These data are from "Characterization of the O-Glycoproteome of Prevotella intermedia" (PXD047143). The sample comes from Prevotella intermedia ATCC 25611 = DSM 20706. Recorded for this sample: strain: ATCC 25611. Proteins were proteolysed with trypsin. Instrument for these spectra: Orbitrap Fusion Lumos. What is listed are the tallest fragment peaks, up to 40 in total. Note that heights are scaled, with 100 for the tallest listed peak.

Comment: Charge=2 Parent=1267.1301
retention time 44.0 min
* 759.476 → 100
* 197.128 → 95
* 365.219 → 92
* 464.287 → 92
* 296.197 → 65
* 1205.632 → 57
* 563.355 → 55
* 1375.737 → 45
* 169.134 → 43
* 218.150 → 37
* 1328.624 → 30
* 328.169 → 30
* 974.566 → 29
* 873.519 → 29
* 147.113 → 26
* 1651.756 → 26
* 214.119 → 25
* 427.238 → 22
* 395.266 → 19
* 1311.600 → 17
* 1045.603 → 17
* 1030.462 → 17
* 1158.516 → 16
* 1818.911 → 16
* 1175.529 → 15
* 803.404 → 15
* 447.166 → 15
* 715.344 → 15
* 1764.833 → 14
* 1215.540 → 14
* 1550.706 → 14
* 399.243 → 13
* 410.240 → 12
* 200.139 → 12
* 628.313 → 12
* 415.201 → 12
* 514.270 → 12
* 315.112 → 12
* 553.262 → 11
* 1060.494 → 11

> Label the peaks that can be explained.
147.113	y(1) +K
218.150	y(2) +A
365.219	y(3) +F
464.287	y(4) +V
563.355	y(5) +V
759.476	y(7) +PV
873.519	y(8) +N
974.566	y(9) +T
1045.603	y(10) +A
1205.632	y(11) +C[Carbamidomethyl]
1375.737	y(13) +GI
1818.911	y(18)
197.128	b(2) +VP
296.197	b(3) +V
427.238	b(4) +M
514.270	b(5) +S
628.313	b(6) +N
715.344	b(7) +S
1030.462	b(11)
1158.516	b(12) +Q
1215.540	b(13) +G
1328.624	b(14) +I
200.139	y(2)-H2O
1311.600	b(14)-NH3
169.134	a(2)
399.243	a(4)
328.169	internal PVM
395.266	internal PVVV
410.240	internal NPVV
415.201	internal PVMS
447.166	internal C[Carbamidomethyl]ATN

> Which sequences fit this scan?
VPVMSNSGSGNQGIC[Carbamidomethyl]ATNPVVVFAK - very high, 98%

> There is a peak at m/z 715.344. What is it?
Assignment for m/z 715.344: b(7), i.e. the first 7 residues (VPVMSNS), charge 1+.

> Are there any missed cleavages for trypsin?
None present.

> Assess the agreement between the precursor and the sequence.
m/z (calc) = 1267.1305; error = -0.3 ppm.